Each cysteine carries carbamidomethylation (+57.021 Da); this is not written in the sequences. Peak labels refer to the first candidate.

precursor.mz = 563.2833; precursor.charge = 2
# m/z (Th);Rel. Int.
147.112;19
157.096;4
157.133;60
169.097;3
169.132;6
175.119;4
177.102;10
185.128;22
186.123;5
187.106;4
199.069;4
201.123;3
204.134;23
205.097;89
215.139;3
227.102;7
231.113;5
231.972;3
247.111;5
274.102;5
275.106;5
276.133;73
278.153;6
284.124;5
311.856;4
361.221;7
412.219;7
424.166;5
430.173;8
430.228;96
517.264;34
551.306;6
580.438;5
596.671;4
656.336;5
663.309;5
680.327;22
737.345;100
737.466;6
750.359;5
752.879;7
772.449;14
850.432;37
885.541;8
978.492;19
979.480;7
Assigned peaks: 147.112 is y1+ +K | 204.134 is y2+ +G | 430.228 is y4+ +PE | 517.264 is y5+ +S | 680.327 is y6+ +Y | 737.345 is y7+ +G | 850.432 is y8+ +I | 978.492 is y10+ +GA | 205.097 is b2+ +FG | 276.133 is b3+ +A | 186.123 is y2-H2O+ | 187.106 is y2-NH3+ | 412.219 is y4-H2O+ | 177.102 is a2+ | 157.133 is int AI-CO | 185.128 is int AI | 227.102 is int PE | 284.124 is int PEG
Suggested sequence: FGAIGYSPEGK
Estimated confidence: near certain, 99%
Modified residues: none
Monoisotopic mass: 1124.5502 Da
Explained intensity: 81%
Cleavages seen: 9 of 10
Neutral mass: 1124.552 Da
Specificity: one end was not made by the enzyme

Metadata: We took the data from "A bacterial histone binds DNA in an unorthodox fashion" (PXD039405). Experimental condition: organism: Bdellovibrio bacteriovorus; material: cells; extract: whole cell extract; method: Q Exactive, HCD, 120 min gradient. Digestion was done with trypsin. The peptide ions were fragmented by HCD.